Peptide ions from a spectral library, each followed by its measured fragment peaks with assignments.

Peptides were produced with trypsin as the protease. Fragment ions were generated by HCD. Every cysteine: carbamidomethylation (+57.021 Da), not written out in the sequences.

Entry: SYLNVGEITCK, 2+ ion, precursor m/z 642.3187
```text
mz:110.071 int:37
mz:119.082 int:17
mz:129.103 int:48 "y1-18"
mz:130.087 int:23 "y1-17"
mz:133.043 int:12 "C(cam) immonium"
mz:136.076 int:164 "Y immonium"
mz:147.113 int:58 "y1"
mz:178.086 int:44
mz:183.113 int:21
mz:186.124 int:46 "internal-NV-28"
mz:187.071 int:19 "internal-GE"
mz:200.139 int:26 "internal-LN-28"
mz:211.107 int:28
mz:214.119 int:50 "internal-NV"
mz:215.140 int:18 "internal-IT"
mz:216.097 int:15
mz:223.108 int:999 "a2"
mz:228.134 int:173 "internal-LN"
mz:249.160 int:29 "internal-YL-28"
mz:251.103 int:492 "b2"
mz:262.086 int:66 "internal-TC"
mz:277.154 int:29 "internal-YL"
mz:282.180 int:13
mz:283.140 int:14
mz:286.140 int:18 "internal-VGE"
mz:289.133 int:37 "y2-18"
mz:290.116 int:14 "y2-17"
mz:300.157 int:30 "internal-GEI"
mz:305.150 int:22
mz:307.143 int:228 "y2"
mz:310.176 int:15
mz:327.202 int:19 "internal-LNV"
mz:346.177 int:36 "b3-18"
mz:348.205 int:23
mz:364.186 int:77 "b3"
mz:390.181 int:19 "y3-18"
mz:391.195 int:17 "internal-YLN"
mz:400.177 int:38
mz:401.203 int:39 "internal-GEIT"
mz:408.191 int:271 "y3"
mz:418.231 int:17
mz:433.208 int:54
mz:450.233 int:13 "a4"
mz:461.206 int:16 "b4-17"
mz:478.230 int:46 "b4"
mz:496.242 int:17
mz:513.268 int:20
mz:521.276 int:126 "y4"
mz:532.278 int:24
mz:543.223 int:13
mz:560.272 int:14 "b5-17"
mz:577.296 int:33 "b5"
mz:614.317 int:12
mz:632.312 int:13 "y5-18"
mz:650.319 int:45 "y5"
mz:689.333 int:20 "y6-18"
mz:707.339 int:402 "y6"
mz:806.406 int:161 "y7"
mz:816.396 int:17
mz:903.428 int:43 "y8-17"
mz:920.452 int:188 "y8"
mz:1016.516 int:22 "y9-17"
mz:1033.533 int:106 "y9"
mz:1044.508 int:14
```
Posterior probability: 99%